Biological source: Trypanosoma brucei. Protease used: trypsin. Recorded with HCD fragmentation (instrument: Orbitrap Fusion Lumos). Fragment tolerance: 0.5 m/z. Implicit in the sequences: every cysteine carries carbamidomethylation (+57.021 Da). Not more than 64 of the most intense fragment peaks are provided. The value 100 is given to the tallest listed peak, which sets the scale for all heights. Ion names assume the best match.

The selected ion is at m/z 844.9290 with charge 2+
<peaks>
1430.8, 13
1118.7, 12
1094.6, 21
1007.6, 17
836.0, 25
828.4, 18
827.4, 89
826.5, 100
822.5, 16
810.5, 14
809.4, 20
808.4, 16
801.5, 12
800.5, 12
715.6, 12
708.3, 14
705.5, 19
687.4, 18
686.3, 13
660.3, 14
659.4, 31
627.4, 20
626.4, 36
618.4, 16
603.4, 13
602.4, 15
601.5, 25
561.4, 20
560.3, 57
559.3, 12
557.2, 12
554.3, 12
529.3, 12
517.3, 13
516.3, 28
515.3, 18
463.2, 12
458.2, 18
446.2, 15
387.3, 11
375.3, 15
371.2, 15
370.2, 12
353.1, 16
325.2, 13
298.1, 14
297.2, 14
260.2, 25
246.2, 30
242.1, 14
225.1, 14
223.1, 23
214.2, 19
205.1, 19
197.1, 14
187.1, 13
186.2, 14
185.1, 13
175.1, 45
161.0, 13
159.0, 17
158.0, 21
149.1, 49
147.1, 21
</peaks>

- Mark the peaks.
  y1+ +K 147.1, y2+ +L 260.2, y6+ 618.4, y7+ +S 705.5, y11+ 1118.7, b2+ +QL 242.1, b3+ +Q 370.2, y7-H2O+ 687.4, b2-NH3+ 225.1, b3-NH3+ 353.1, b5-NH3+ 554.3, a2+ 214.2, precursor-H2O++ 836.0

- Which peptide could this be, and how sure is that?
  QLQNSGEVQSSDGVLK
Reliability: 0.99

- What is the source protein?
  Uncharacterized protein (10C8.75, Q587I1), residues 459 to 474.

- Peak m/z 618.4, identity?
  m/z 618.4 is labelled y6+, which refers to the last 6 residues (SDGVLK), charge 1+.

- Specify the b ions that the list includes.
  b2 and b3.

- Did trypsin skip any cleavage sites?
  Missed cleavages: none.